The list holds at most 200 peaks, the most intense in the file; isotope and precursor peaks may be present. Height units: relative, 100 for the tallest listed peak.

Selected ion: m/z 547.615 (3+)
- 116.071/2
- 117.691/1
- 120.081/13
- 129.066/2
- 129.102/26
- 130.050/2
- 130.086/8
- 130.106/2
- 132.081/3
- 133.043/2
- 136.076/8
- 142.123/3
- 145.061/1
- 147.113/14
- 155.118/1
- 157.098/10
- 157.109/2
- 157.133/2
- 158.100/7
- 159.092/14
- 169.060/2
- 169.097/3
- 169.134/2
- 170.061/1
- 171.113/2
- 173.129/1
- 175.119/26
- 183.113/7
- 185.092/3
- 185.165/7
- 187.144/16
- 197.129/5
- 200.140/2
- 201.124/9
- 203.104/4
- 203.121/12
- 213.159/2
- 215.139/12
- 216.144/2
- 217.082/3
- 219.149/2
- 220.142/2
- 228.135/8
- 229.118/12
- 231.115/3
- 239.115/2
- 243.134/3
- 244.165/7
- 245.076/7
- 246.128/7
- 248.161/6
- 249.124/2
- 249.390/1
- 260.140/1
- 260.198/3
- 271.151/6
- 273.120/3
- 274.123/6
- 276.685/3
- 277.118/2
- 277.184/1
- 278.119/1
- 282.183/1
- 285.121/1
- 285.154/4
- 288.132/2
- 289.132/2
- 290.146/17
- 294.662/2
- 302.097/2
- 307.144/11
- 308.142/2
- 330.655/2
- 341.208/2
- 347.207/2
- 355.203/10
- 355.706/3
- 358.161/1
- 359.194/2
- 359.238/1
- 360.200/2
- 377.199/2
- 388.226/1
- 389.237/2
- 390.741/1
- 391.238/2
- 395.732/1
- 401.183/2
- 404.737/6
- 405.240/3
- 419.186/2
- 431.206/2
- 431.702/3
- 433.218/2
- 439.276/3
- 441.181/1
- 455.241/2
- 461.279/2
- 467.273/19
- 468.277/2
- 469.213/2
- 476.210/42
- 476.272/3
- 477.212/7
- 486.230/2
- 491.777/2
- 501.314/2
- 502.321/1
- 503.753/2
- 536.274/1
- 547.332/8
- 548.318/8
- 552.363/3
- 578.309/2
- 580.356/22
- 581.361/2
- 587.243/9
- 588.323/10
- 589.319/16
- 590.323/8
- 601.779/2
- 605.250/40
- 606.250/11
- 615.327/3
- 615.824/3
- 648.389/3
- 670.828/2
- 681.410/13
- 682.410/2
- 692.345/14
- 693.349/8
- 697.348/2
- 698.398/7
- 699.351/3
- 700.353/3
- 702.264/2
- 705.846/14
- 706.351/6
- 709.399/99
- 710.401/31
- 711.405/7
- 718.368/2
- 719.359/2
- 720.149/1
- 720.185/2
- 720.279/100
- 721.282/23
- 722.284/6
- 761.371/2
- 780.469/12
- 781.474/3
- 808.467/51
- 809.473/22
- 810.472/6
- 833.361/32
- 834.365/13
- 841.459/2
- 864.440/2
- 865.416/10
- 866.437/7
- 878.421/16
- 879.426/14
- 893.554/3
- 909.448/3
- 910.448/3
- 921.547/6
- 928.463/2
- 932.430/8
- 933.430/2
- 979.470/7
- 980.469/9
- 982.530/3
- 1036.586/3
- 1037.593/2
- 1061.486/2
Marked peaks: 175.119 [y1 +R], 290.146 [y2 +D], 419.186 [y3 +E], 476.210 [y4 +G], 605.250 [y5 +E], 720.279 [y6 +D], 833.361 [y7 +I], 932.430 [y8 +V], 271.151 [b3 +GGR], 467.273 [b5 +PV], 580.356 [b6 +I], 709.399 [b7 +E], 355.203 [b7 2+], 808.467 [b8 +V], 404.737 [b8 2+], 921.547 [b9 +I], 461.279 [b9 2+], 1036.586 [b10 +D], 157.109 [y1-H2O], 273.120 [y2-NH3], 587.243 [y5-H2O], 702.264 [y6-H2O], 395.732 [b8-H2O 2+], 439.276 [a5], 552.363 [a6], 780.469 [a8], 893.554 [a9], 169.134 [internal PV-CO], 185.165 [internal VI-CO], 197.129 [internal PV], 201.124 [internal EV-CO], 213.159 [internal VI], 217.082 [internal DE-CO], 229.118 [internal EV], 243.134 [internal IE], 245.076 [internal DE], 302.097 [internal DEG], 358.161 [internal IDE], 355.706 [b7 2+ 13C], 405.240 [b8 2+ 13C], 468.277 [b5 13C], 477.212 [y4 13C], 581.361 [b6 13C], 606.250 [y5 13C], 710.401 [b7 13C], 711.405 [b7 13C2], 721.282 [y6 13C], 722.284 [y6 13C2], 781.474 [a8 13C], 809.473 [b8 13C], 810.472 [b8 13C2], 834.365 [y7 13C], 933.430 [y8 13C], 1037.593 [b10 13C]
Assignment: GGRPVIEVIDEGEDR
Match confidence: 99%
Mods: none
Theoretical neutral mass: 1639.8166 Da
Explained intensity: 57%
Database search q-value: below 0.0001
Organism: Nematostella vectensis
Precursor neutral mass: 1639.823 Da
Likely also present: ITWSEVETK (2+), giving 147.113 [y1], 215.139 [b2], 248.161 [y2], 476.272 [y4], 692.345 [y6], 878.421 [y7], 979.470 [y8]

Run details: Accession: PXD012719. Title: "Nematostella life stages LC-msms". The biological material was derived from Nematostella vectensis. The protein sample was treated with trypsin for digestion. Which instrument and fragmentation? Q Exactive and HCD.